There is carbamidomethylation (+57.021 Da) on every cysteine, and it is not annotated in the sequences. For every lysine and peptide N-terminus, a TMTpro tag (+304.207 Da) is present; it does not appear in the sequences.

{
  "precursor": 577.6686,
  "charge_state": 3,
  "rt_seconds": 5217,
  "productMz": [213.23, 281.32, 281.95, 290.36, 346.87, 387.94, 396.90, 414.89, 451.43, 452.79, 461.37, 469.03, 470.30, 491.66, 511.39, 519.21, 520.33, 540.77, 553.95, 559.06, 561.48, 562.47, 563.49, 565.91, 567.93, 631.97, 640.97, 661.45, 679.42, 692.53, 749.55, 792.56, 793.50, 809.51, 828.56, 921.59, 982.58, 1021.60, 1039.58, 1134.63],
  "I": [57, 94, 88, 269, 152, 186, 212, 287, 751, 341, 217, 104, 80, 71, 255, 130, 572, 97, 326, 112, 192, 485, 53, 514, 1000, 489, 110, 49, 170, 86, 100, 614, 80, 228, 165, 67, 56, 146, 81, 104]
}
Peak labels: 451.43 -> y(1)+ +K | 290.36 -> y(2)++ +Q | 692.53 -> y(3)+ +I | 346.87 -> y(3)++ | 749.55 -> y(4)+ +G | 470.30 -> y(5)++ +W[Trp->Kynurenin] | 679.42 -> b(4)+ | 792.56 -> b(5)+ +L | 396.90 -> b(5)++ | 982.58 -> b(6)+ +W[Trp->Kynurenin] | 491.66 -> b(6)++ | 1039.58 -> b(7)+ +G | 520.33 -> b(7)++ | 640.97 -> b(9)++ +IQ | 561.48 -> y(2)-H2O+ | 562.47 -> y(2)-NH3+ | 387.94 -> b(5)-H2O++ | 1021.60 -> b(7)-H2O+ | 511.39 -> b(7)-H2O++ | 1134.63 -> b(8)-H2O+ | 567.93 -> b(8)-H2O++ | 631.97 -> b(9)-H2O++ | 563.49 -> y(2)-NH3+ isotope | 793.50 -> b(5)+ isotope
Putative IDs:
#1 SADTLW[Trp->Kynurenin]GIQK, probability 90%
Modified residues: oxidation to kynurenine on W6
Theoretical neutral mass: 1729.9860 Da
Precursor error: -1.2 ppm
Matched intensity: 69%
Protein match: L-lactate dehydrogenase A chain (LDHA, P00338)
Taxon: Homo sapiens
Measured neutral mass: 1729.984 Da

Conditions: The origin of the sample is Homo sapiens. Experimental condition: strain: HEK293T; material: cell lysate, soluble fraction after heating; treatment: thermal gradient 42-62 °C (PISA); fraction: 2. The digesting enzyme was trypsin. How were the spectra acquired? On Orbitrap Eclipse, using CID. Fragment masses are of low resolution, good to about 0.5 m/z.